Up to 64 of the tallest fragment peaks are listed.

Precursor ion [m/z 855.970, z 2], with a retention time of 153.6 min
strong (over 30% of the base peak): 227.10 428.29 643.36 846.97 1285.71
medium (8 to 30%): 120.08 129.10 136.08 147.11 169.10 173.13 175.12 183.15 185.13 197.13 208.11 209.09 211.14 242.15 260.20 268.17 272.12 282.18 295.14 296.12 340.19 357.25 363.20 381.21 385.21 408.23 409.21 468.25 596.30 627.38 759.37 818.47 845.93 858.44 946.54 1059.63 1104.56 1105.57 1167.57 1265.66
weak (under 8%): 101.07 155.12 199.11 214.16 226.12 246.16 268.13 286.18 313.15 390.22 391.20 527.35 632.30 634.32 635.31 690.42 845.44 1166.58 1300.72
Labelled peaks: 101.07 -> a1+, 129.10 -> y1-H2O+, 136.08 -> immonium Y, 147.11 -> y1+, 169.10 -> int(PA), 183.15 -> int(LP-CO), 185.13 -> int(AL), 197.13 -> int(VP), 199.11 -> int(PE-CO), 208.11 -> b2-H2O+, 209.09 -> b2-NH3+, 211.14 -> int(LP), 214.16 -> int(LQ-CO), 226.12 -> b2+, 227.10 -> int(PE), 242.15 -> int(LQ), 260.20 -> y2+, 268.17 -> int(VPA), 282.18 -> int(PAL), 295.14 -> b3-H2O+, 296.12 -> b3-NH3+, 313.15 -> b3+, 340.19 -> int(LPE), 391.20 -> int(QYV), 408.23 -> b4-H2O+, 409.21 -> b4-NH3+, 428.29 -> y4+, 468.25 -> int(PELQ), 527.35 -> y5+, 596.30 -> int(PELQQ), 634.32 -> b6-H2O+, 635.31 -> b6-NH3+, 643.36 -> y11++, 690.42 -> y6+, 759.37 -> int(PELQQY), 818.47 -> y7+, 846.97 -> p-H2O++, 946.54 -> y8+, 1059.63 -> y9+, 1166.58 -> b10-H2O+, 1167.57 -> b10-NH3+, 1265.66 -> b11-H2O+, 1285.71 -> y11+
First choice: QPSLPELQQYVPALK - 99%
Modifications: none | Molecular formula: C79H127N19O23 | Bonds covered: 11 of 14 | Protein match: Prorelaxin H1 (RLN1, P04808) | Protein positions: 106-120 | Species: Homo sapiens | Neutral mass: 1709.925 Da

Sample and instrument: The sample was obtained from Homo sapiens. Conditions of this sample: material: prostate tissue, formalin-fixed paraffin-embedded; method: Super-SILAC spike-in standard, SAX fractionation, Q Exactive; extract: whole cell protein extract, FASP digest. Cleaved with trypsin. Precursors were fragmented using HCD.